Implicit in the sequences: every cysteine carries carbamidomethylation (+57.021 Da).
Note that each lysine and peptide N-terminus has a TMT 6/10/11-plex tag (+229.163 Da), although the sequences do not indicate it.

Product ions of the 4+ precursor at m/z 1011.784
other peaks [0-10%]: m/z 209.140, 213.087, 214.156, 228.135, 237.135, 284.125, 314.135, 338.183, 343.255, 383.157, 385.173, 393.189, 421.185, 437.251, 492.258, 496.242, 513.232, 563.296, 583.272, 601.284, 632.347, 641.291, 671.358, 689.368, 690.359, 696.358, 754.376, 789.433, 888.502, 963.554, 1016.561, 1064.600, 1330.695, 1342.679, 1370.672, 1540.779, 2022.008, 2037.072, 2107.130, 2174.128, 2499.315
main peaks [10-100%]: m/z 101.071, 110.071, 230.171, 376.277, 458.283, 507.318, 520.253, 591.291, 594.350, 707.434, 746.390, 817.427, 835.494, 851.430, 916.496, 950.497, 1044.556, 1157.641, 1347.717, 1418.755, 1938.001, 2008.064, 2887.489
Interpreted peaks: {"imm Q": 101.071, "imm H": 110.071, "internal-HV-CO": 209.140, "internal-PD": 213.087, "internal-VQ": 228.135, "tag ion": 230.171, "internal-HV": 237.135, "internal-PEG": 284.125, "internal-PDT": 314.135, "internal-SIH": 338.183, "b1": 343.255, "y1": 376.277, "internal-PGET": 385.173, "internal-PEGH": 421.185, "internal-SIHV": 437.251, "b2": 458.283, "y2": 507.318, "internal-PGETQ": 513.232, "internal-PEGHV": 520.253, "internal-PEGHVA": 591.291, "y3": 594.350, "internal-PDTSIS": 601.284, "b4": 632.347, "internal-PGETQQ": 641.291, "b5-H2O": 671.358, "b5": 689.368, "y4": 707.434, "b6": 746.390, "a7": 789.433, "b7": 817.427, "y5": 835.494, "a8": 888.502, "b8": 916.496, "y6": 963.554, "a9": 1016.561, "b9": 1044.556, "y7": 1064.600, "b10": 1157.641, "y10-NH3": 1330.695, "y10": 1347.717, "y11": 1418.755, "b14-NH3": 1540.779, "y16": 1938.001, "b18": 2008.064, "y17": 2037.072, "b19": 2107.130, "y18": 2174.128, "y25": 2887.489}
Rank 1: LDSSGGAVQLPDTSISIHVPEGHVAPGETQQISMK [99%]
Modified residues: only the fixed ones; Formula: C169[13C]8H289N45[15N]2O58S; Theoretical neutral mass: 4043.1039 Da; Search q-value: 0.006; Protein's organism: Homo sapiens; Neutral mass: 4043.107 Da; Residues the ladder does not order: P11-I17, P20-V24, P26-E28

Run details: The origin of the sample is Homo sapiens. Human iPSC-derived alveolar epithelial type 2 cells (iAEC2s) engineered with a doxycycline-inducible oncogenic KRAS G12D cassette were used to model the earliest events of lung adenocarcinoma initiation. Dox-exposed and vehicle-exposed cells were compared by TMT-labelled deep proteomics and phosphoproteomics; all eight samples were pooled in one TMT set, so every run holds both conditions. Sample conditions: strain: iPSC line with NKX2-1 GFP and SFTPC tdTomato reporters; material: iPSC-derived alveolar epithelial type 2 cells; genotype: doxycycline-inducible KRAS G12D in AAVS1; extract: whole proteome; tmt mix: doxycycline vs vehicle. The sample was digested using trypsin. Spectra were acquired on Q Exactive HF-X. Peaks come from MaxQuant's processed lists, in which most multiply charged fragments are given as 1+.